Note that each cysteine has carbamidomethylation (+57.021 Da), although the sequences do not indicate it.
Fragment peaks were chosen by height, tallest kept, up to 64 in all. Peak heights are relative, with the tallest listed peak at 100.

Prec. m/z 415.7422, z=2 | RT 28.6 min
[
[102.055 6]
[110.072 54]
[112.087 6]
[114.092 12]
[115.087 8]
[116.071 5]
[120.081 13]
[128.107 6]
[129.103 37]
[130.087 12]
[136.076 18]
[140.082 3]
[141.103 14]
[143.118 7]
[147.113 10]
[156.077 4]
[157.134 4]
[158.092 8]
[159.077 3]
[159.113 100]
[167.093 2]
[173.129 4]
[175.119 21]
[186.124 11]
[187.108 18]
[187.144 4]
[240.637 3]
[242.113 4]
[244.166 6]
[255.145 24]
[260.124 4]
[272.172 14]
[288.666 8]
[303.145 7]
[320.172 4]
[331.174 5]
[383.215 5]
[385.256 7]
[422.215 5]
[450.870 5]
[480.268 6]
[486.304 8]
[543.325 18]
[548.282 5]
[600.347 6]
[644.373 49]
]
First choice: SVTGTLPR
Confidence: almost certain, 99%
Alternatives: -
Modifications: none | Monoisotopic mass: 829.4658 Da | Precursor mass error: +4.9 ppm | Explained intensity: 49% | Bonds covered: 6 of 7 | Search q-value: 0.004 | From protein: Kallikrein B1 (KLKB1, A0A9L0S4R5) | Position in protein: 82-89 | Organism: Equus caballus | Specificity: one end was not made by the enzyme
Annotation:
112.09 → imm R-NH3
158.09 → y1-NH3
159.08 → int(TG)
159.11 → a2
175.12 → y1
187.11 → b2
242.11 → int(TGT-H2O)
255.15 → y2-NH3
260.12 → int(TGT)
272.17 → y2
385.26 → y3
486.30 → y4
543.33 → y5
644.37 → y6

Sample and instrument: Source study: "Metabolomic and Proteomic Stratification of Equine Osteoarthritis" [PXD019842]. The sample is from Equus caballus. Cleaved with trypsin. The instrument in this experiment was Q Exactive.